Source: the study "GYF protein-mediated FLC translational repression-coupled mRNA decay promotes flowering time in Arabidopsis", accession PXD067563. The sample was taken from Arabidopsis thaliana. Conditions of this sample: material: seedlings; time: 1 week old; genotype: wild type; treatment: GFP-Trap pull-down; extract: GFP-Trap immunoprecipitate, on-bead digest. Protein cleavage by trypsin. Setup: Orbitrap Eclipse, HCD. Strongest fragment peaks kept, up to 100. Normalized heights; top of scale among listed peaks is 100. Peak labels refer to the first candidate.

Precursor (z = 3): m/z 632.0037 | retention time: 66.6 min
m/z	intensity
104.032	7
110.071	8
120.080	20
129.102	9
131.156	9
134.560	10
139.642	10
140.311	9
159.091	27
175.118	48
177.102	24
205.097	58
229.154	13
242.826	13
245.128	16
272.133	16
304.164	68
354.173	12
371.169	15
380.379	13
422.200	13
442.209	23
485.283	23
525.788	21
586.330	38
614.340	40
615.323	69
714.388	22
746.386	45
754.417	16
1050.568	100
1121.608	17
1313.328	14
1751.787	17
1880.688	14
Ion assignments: 175.12 y1, 754.42 y6, 1050.57 y9, 525.79 y9(2+), 1121.61 y10, 746.39 y13(2+), 205.10 b2, 304.16 b3, 177.10 a2, 371.17 PSW internal, 442.21 PSWA internal, 110.07 imm(H), 120.08 imm(F), 159.09 imm(W)
Possible peptides:
  GFVVPSWAPQAEILSHR - high
Modifications: none
Elemental formula: C88H132N24O23
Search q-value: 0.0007
Stretches of unproven order: G1-F2, P5-W7, P9-A11, E12-H16